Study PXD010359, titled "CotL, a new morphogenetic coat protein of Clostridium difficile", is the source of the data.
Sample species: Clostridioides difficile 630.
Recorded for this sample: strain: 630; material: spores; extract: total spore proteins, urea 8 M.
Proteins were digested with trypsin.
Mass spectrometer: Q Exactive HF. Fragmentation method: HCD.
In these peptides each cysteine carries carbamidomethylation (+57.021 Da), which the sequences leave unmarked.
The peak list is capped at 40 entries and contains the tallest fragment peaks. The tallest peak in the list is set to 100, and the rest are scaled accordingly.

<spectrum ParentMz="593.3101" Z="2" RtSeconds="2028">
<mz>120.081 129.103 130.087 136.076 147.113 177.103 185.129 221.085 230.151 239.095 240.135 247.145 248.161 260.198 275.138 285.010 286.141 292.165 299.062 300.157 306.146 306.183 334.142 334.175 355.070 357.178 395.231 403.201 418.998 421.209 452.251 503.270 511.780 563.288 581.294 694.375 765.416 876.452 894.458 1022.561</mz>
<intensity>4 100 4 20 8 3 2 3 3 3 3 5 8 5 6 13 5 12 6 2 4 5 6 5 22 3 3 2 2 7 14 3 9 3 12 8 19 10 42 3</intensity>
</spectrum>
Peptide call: YKEAIEGFTK, almost certain
PTMs: none
Formula: C55H84N12O17
Calculated monoisotopic mass: 1184.6077 Da
Precursor mass error: -1.8 ppm
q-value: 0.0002
Source protein: Glycosyl transferase, family 2 (CD630_33500, Q180J5)
Organism: Clostridioides difficile
Order taken from the database: none
Identified fragments:
- imm F, 120.081
- y1-H2O, 129.103
- y1-NH3, 130.087
- imm Y, 136.076
- y1, 147.113
- internal AI, 185.129
- y2-H2O, 230.151
- y2, 248.161
- b2-NH3, 275.138
- b2, 292.165
- internal IEG, 300.157
- internal GFT, 306.146
- internal EGF, 334.142
- y3, 395.231
- b3-H2O, 403.201
- b3, 421.209
- y4, 452.251
- y9-NH3 2+, 503.270
- y9 2+, 511.780
- y5-H2O, 563.288
- y5, 581.294
- y6, 694.375
- y7, 765.416
- y8-H2O, 876.452
- y8, 894.458
- y9, 1022.561